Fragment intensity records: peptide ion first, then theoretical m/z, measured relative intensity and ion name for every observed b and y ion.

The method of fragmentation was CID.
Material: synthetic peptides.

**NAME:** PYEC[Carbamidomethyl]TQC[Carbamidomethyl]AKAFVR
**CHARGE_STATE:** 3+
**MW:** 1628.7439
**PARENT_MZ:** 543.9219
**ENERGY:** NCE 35
MZ & I(rel) & Ion \\
175.119 & 1.0 & y1 \\
211.132 & 0.1 & y3 2+ \\
246.650 & 0.1 & y4 2+ \\
261.123 & 9.4 & b2 \\
274.187 & 1.0 & y2 \\
310.698 & 0.6 & y5 2+ \\
346.216 & 0.7 & y6 2+ \\
390.166 & 6.3 & b3 \\
421.256 & 3.7 & y3 \\
426.231 & 2.9 & y7 2+ \\
490.261 & 1.8 & y8 2+ \\
492.293 & 10.4 & y4 \\
540.785 & 0.1 & y9 2+ \\
550.197 & 1.2 & b4 \\
605.255 & 0.8 & b10 2+ \\
620.800 & 24.2 & y10 2+ \\
651.244 & 0.6 & b5 \\
678.789 & 0.8 & b11 2+ \\
685.321 & 100.0 & y11 2+ \\
691.425 & 3.6 & y6 \\
728.323 & 0.2 & b12 2+ \\
766.853 & 59.0 & y12 2+ \\
779.303 & 1.1 & b6 \\
851.456 & 4.1 & y7 \\
939.333 & 0.4 & b7 \\
979.514 & 0.9 & y8 \\
1010.371 & 0.8 & b8 \\
1080.562 & 0.8 & y9 \\
1138.466 & 0.1 & b9 \\
1240.593 & 0.2 & y10 \\
1356.571 & 0.1 & b11 \\

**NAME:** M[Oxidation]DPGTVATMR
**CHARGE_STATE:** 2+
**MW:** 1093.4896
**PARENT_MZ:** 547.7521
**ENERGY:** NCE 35
MZ & I(rel) & Ion \\
175.119 & 8.5 & y1 \\
263.070 & 33.9 & b2 \\
289.160 & 1.4 & y5 2+ \\
306.159 & 3.8 & y2 \\
360.122 & 7.2 & b3 \\
407.207 & 16.9 & y3 \\
416.721 & 34.9 & y8 2+ \\
474.234 & 4.4 & y9 2+ \\
478.244 & 23.2 & y4 \\
518.192 & 17.8 & b5 \\
577.313 & 29.8 & y5 \\
617.260 & 17.4 & b6 \\
678.360 & 6.3 & y6 \\
688.297 & 7.2 & b7 \\
735.382 & 6.3 & y7 \\
789.345 & 6.0 & b8 \\
832.435 & 100.0 & y8 \\
920.385 & 7.4 & b9 \\
947.461 & 10.4 & y9 \\

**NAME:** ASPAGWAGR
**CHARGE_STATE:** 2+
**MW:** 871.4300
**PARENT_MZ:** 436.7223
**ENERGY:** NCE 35
MZ & I(rel) & Ion \\
159.076 & 1.0 & b2 \\
175.119 & 0.2 & y1 \\
232.140 & 0.8 & y2 \\
245.132 & 0.1 & y4 2+ \\
256.129 & 0.2 & b3 \\
303.178 & 1.2 & y3 \\
309.161 & 0.1 & y6 2+ \\
327.166 & 2.6 & b4 \\
357.688 & 100.0 & y7 2+ \\
384.188 & 1.3 & b5 \\
401.204 & 0.9 & y8 2+ \\
489.257 & 1.7 & y4 \\
546.278 & 4.7 & y5 \\
570.267 & 1.3 & b6 \\
617.315 & 0.9 & y6 \\
641.304 & 0.7 & b7 \\
698.326 & 0.1 & b8 \\
714.368 & 4.4 & y7 \\
801.400 & 0.1 & y8 \\

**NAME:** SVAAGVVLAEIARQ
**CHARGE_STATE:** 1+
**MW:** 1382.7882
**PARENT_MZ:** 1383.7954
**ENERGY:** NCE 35
MZ & I(rel) & Ion \\
386.203 & 0.1 & b5 \\
485.272 & 2.0 & b6 \\
487.299 & 15.2 & y4 \\
584.340 & 2.6 & b7 \\
616.341 & 2.2 & y5 \\
687.378 & 4.7 & y6 \\
697.424 & 3.4 & b8 \\
768.461 & 2.9 & b9 \\
800.462 & 4.5 & y7 \\
897.504 & 7.9 & b10 \\
899.531 & 4.5 & y8 \\
998.599 & 4.4 & y9 \\
1010.588 & 3.8 & b11 \\
1055.621 & 8.5 & y10 \\
1081.625 & 2.0 & b12 \\
1126.658 & 8.4 & y11 \\
1197.695 & 6.1 & y12 \\
1237.726 & 100.0 & b13 \\
1296.763 & 2.7 & y13 \\

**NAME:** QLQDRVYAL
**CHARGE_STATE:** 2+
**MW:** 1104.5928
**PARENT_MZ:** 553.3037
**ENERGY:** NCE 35
MZ & I(rel) & Ion \\
203.139 & 24.0 & y2 \\
242.150 & 3.6 & b2 \\
311.190 & 0.5 & y5 2+ \\
321.172 & 0.9 & b5 2+ \\
366.202 & 18.9 & y3 \\
370.208 & 2.2 & b3 \\
432.732 & 4.5 & y7 2+ \\
452.238 & 14.6 & b7 2+ \\
465.271 & 6.9 & y4 \\
485.235 & 1.7 & b4 \\
487.756 & 100.0 & b8 2+ \\
489.274 & 6.5 & y8 2+ \\
621.372 & 4.6 & y5 \\
641.337 & 2.2 & b5 \\
736.399 & 6.9 & y6 \\
740.405 & 18.5 & b6 \\
864.457 & 12.9 & y7 \\
903.468 & 23.4 & b7 \\
974.505 & 4.9 & b8 \\
977.541 & 2.4 & y8 \\